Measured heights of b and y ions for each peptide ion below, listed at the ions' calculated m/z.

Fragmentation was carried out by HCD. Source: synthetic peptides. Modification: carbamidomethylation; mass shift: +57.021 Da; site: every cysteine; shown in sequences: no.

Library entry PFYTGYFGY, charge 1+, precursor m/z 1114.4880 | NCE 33
245.128; 100 = b2,
408.192; 54 = b3,
566.261; 36 = b5,
729.324; 28 = b6,
509.239; 21 = b4,
386.171; 17 = y3,
876.393; 6 = b7,
182.081; 5 = y1,
239.103; 5 = y2,
707.304; 5 = y6,
549.234; 2 = y4,
606.256; 2 = y5,
870.367; 2 = y7,
933.414; 2 = b8

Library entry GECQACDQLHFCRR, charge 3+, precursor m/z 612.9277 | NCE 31
681.811; 100 = y10++,
825.856; 75 = y12++,
745.841; 50 = y11++,
646.293; 47 = y9++,
508.764; 36 = y7++,
187.071; 15 = b2,
566.277; 11 = y8++,
175.119; 10 = y1,
347.102; 8 = b3,
388.193; 5 = y5++,
444.735; 2 = y6++,
475.161; 2 = b4,
775.378; 2 = y5,
319.663; 1 = y4++

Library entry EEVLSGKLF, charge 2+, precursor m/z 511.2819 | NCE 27
551.319; 100 = y5,
664.403; 62 = y6,
259.092; 53 = b2,
464.287; 34 = y4,
763.471; 29 = y7,
358.161; 23 = b3,
166.086; 19 = y1,
332.705; 9 = y6++,
279.170; 8 = y2,
856.477; 6 = b8,
407.265; 5 = y3,
382.239; 4 = y7++,
471.245; 3 = b4,
743.393; 2 = b7,
558.277; 1 = b5

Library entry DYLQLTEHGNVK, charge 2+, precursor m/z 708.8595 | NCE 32
279.098; 100 = b2,
897.479; 43 = y8,
784.395; 42 = y7,
392.182; 31 = b3,
554.305; 28 = y5,
417.246; 22 = y4,
1025.537; 19 = y9,
569.814; 17 = y10++,
683.347; 12 = y6,
147.113; 11 = y1,
520.240; 9 = b4,
1138.621; 9 = y10,
246.181; 6 = y2,
513.272; 6 = y9++,
360.224; 4 = y3,
449.243; 3 = y8++,
633.324; 3 = b5,
651.346; 3 = y11++,
1171.538; 3 = b10,
734.372; 2 = b6,
1270.606; 2 = b11,
392.701; 1 = y7++,
1000.473; 1 = b8

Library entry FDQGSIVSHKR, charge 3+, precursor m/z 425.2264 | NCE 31
527.305; 100 = y4,
626.373; 71 = y5,
442.259; 55 = y8++,
563.802; 54 = y10++,
175.119; 40 = y1,
883.511; 33 = y8,
263.103; 29 = b2,
313.690; 24 = y5++,
440.273; 23 = y3,
506.288; 22 = y9++,
739.457; 20 = y6,
303.214; 15 = y2,
413.748; 15 = y7++,
826.489; 14 = y7,
264.156; 12 = y4++,
370.232; 12 = y6++,
220.640; 4 = y3++,
391.161; 3 = b3,
448.183; 2 = b4,
535.215; 1 = b5

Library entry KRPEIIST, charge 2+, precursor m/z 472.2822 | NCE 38
624.383; 100 = b5,
511.299; 88 = b4,
120.066; 51 = y1,
207.098; 41 = y2,
737.467; 28 = b6,
285.203; 20 = b2,
312.695; 13 = b5++,
824.499; 4 = b7

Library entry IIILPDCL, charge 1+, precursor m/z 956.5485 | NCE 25
504.212; 100 = y4,
340.259; 32 = b3,
617.296; 28 = y5,
227.175; 10 = b2,
453.344; 9 = b4,
292.133; 6 = y2,
730.380; 5 = y6,
825.454; 4 = b7,
550.396; 2 = b5

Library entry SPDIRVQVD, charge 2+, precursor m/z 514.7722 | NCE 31
471.256; 100 = y8++,
844.452; 92 = y7,
796.431; 72 = b7,
398.719; 69 = b7++,
185.092; 42 = b2,
233.113; 35 = y2,
729.425; 33 = y6,
616.341; 29 = y5,
300.119; 26 = b3,
448.253; 21 = b8++,
134.045; 20 = y1,
569.304; 18 = b5,
668.373; 17 = b6,
895.500; 9 = b8,
941.505; 6 = y8,
413.203; 4 = b4,
285.156; 3 = b5++,
361.172; 3 = y3,
460.240; 3 = y4,
334.690; 2 = b6++

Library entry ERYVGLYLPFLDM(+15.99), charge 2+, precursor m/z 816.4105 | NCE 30
994.536; 100 = b8,
638.285; 91 = y5,
281.080; 62 = y2,
166.053; 46 = y1,
881.452; 39 = b7,
394.164; 33 = y3,
1238.657; 23 = b10,
718.388; 17 = b6,
1351.741; 17 = b11,
751.370; 14 = y6,
1466.768; 10 = b12,
548.283; 7 = b4,
541.233; 6 = y4,
546.298; 5 = b9++,
497.771; 4 = b8++,
605.304; 4 = b5

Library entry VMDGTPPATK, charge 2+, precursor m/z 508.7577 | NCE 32
513.303; 100 = y5,
786.399; 96 = y8,
671.372; 25 = y7,
231.116; 19 = b2,
917.440; 18 = y9,
416.250; 9 = y4,
614.351; 7 = y6,
346.143; 5 = b3,
248.160; 3 = y2,
147.113; 2 = y1,
459.223; 2 = y9++,
319.198; 1 = y3